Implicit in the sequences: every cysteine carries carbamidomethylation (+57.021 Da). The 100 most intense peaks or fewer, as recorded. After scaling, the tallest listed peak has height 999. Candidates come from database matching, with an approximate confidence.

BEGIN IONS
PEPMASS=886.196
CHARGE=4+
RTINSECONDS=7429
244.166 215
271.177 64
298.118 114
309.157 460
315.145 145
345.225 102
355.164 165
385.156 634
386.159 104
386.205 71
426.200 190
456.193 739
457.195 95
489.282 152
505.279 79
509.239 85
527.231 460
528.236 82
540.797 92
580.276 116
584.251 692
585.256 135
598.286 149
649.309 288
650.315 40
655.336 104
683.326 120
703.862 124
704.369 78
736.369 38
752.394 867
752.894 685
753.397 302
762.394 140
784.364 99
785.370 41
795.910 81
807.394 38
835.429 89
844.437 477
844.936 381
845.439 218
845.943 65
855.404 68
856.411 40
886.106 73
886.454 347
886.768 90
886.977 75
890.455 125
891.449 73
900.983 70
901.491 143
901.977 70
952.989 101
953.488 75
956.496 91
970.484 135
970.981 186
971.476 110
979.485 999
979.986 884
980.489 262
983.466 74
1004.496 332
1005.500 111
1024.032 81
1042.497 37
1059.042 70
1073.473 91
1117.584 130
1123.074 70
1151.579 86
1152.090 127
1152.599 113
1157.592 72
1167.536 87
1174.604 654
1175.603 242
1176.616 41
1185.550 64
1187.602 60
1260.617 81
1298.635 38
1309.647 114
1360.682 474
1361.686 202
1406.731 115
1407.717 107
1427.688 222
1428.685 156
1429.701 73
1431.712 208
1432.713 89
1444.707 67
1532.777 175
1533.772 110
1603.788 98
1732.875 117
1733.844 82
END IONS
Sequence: VAGASPWGEGATTLEWQLPSPPPFHQWEQLPK
Estimated probability: 90%
Also possible: nothing close
Formula: C166H237N41O46 | Matched intensity: 30% | Cleavages seen: 13 of 31 | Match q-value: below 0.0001
Ion assignments: {"244.166": "y2", "386.205": "b5", "527.231": "internal PWGEG", "528.236": "internal PWGEG isotope", "655.336": "y10 2+", "703.862": "y11 2+", "704.369": "y11 2+ isotope", "752.394": "y12 2+", "752.894": "y12 2+ isotope", "753.397": "y12 2+ 2nd isotope", "795.910": "y13 2+", "835.429": "y14-H2O 2+", "844.437": "y14 2+", "844.936": "y14 2+ isotope", "845.439": "y14 2+ 2nd isotope", "845.943": "y14 2+ 3rd isotope", "855.404": "b9", "856.411": "b9 isotope", "900.983": "y15 2+", "901.491": "y15 2+ isotope", "956.496": "y16-NH3 2+", "983.466": "b11", "1167.536": "b13-H2O", "1185.550": "b13", "1298.635": "b14", "1406.731": "y11", "1427.688": "b15", "1428.685": "b15 isotope", "1429.701": "b15 2nd isotope"}

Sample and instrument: Digestion protease: trypsin. Instrument: Q Exactive.